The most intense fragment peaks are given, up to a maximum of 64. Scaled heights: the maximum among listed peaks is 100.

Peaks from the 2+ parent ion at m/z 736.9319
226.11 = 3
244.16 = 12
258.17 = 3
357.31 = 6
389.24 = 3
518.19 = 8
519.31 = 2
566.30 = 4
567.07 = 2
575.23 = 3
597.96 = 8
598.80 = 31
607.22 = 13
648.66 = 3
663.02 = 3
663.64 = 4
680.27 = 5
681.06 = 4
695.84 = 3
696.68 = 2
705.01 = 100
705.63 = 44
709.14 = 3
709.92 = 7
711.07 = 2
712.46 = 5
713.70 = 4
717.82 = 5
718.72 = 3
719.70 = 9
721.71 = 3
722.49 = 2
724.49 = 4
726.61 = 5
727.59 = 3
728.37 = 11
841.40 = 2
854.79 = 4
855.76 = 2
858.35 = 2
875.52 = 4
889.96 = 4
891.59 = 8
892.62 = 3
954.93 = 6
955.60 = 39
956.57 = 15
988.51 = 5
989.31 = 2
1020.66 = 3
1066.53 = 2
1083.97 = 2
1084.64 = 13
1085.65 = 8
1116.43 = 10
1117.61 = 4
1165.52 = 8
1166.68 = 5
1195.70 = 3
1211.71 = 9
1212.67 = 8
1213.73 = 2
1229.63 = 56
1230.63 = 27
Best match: LFQEPLM[Oxidation]LKIPK (99%)
PTMs: oxidation on M7
Molecular formula: C70H117N15O17S
Intensity explained: 43%
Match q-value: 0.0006
Source protein: Procathepsin L (Ctsl, P06797)
Residues: 105-116
Taxon: Mus musculus
Observed mass: 1471.849 Da
Order not shown by the fragments: L1-F2, P5-M7, P11-K12
Peaks accounted for: 244.16 (y(2) +PK), 357.31 (y(3) +I), 955.60 (y(8)), 1084.64 (y(9) +E), 607.22 (y(10)++ +Q), 389.24 (b(3) +LFQ), 518.19 (b(4) +E), 875.52 (b(7) +PLM[Oxidation]), 988.51 (b(8) +L), 1116.43 (b(9) +K), 1229.63 (b(10) +I), 226.11 (y(2)-H2O), 1066.53 (y(9)-H2O), 1195.70 (y(10)-NH3), 597.96 (y(10)-H2O++), 858.35 (b(7)-NH3), 1211.71 (b(10)-H2O), 519.31 (b(4) 13C), 956.57 (y(8) 13C), 1085.65 (y(9) 13C), 1117.61 (b(9) 13C), 1230.63 (b(10) 13C)

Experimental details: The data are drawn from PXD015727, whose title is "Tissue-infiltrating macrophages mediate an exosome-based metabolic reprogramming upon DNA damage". Organism of origin: Mus musculus. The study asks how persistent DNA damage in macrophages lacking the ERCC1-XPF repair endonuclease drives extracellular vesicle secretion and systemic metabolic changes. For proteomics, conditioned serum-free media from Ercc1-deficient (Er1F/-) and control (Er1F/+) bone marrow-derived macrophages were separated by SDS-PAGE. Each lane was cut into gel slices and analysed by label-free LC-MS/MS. Sample conditions: run type: fraction series; material: bone marrow-derived macrophage conditioned medium; medium: serum-free medium; time: 24 hours culture; extract: SDS-PAGE gel slices, in-gel trypsin digest. Protein digestion was performed with trypsin. Tandem mass spectra were obtained on LTQ Orbitrap. Low-resolution MS/MS; allow 0.5 m/z on fragment masses.